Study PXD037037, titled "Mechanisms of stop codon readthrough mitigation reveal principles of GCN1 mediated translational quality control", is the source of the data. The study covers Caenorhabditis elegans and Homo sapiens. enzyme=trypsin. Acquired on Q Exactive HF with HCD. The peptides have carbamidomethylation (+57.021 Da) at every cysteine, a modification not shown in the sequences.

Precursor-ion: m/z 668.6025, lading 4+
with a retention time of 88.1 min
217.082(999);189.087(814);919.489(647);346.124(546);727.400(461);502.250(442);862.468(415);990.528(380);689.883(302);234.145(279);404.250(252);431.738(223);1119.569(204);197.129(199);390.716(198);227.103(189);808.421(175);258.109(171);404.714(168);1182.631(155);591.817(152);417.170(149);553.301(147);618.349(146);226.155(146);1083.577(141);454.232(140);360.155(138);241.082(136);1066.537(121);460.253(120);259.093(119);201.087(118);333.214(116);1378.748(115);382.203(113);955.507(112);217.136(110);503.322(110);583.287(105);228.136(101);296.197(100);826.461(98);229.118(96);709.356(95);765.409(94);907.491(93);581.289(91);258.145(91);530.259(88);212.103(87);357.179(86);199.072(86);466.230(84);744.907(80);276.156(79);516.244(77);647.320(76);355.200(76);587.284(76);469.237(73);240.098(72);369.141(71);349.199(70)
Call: PEKPEQVVEEQPVVQEVPKPEEK
Reliability: very strong, 99%
Other contenders: none in contention
Mods: none
Elemental formula: C118H191N29O41
Theoretical neutral mass: 2670.3752 Da
Mass error: +2.1 ppm
Bonds covered: 15 of 22
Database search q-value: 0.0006
Species: Caenorhabditis elegans
Order taken from the database: P1-E2, P4-E5, P12-V13, P18-K19, P20-E21, E22-K23
Fragment ions:
217.082(999) (unassigned);189.087(814) (unassigned);919.489(647) (unassigned);346.124(546) (unassigned);727.400(461) (y6);502.250(442) (y4);862.468(415) (unassigned);990.528(380) (unassigned);689.883(302) (y12^2);234.145(279) (unassigned);404.250(252) (unassigned);431.738(223) (unassigned);1119.569(204) (unassigned);197.129(199) (unassigned);390.716(198) (unassigned);227.103(189) (b2);808.421(175) (b7);258.109(171) (unassigned);404.714(168) (b7^2);1182.631(155) (y10);591.817(152) (y10^2);417.170(149) (unassigned);553.301(147) (a5);618.349(146) (unassigned);226.155(146) (unassigned);1083.577(141) (y9);454.232(140) (internal PEQV);360.155(138) (unassigned);241.082(136) (unassigned);1066.537(121) (y9-17);460.253(120) (y12^3);259.093(119) (unassigned);201.087(118) (unassigned);333.214(116) (unassigned);1378.748(115) (y12);382.203(113) (unassigned);955.507(112) (y8);217.136(110) (unassigned);503.322(110) (unassigned);583.287(105) (b10^2);228.136(101) (unassigned);296.197(100) (internal PVV);826.461(98) (y7);229.118(96) (unassigned);709.356(95) (b6);765.409(94) (unassigned);907.491(93) (b8);581.289(91) (b5);258.145(91) (y2-18);530.259(88) (unassigned);212.103(87) (unassigned);357.179(86) (internal EQV);199.072(86) (unassigned);466.230(84) (unassigned);744.907(80) (y13-18^2);276.156(79) (y2);516.244(77) (unassigned);647.320(76) (b11^2);355.200(76) (b3);587.284(76) (unassigned);469.237(73) (unassigned);240.098(72) (unassigned);369.141(71) (unassigned);349.199(70) (unassigned)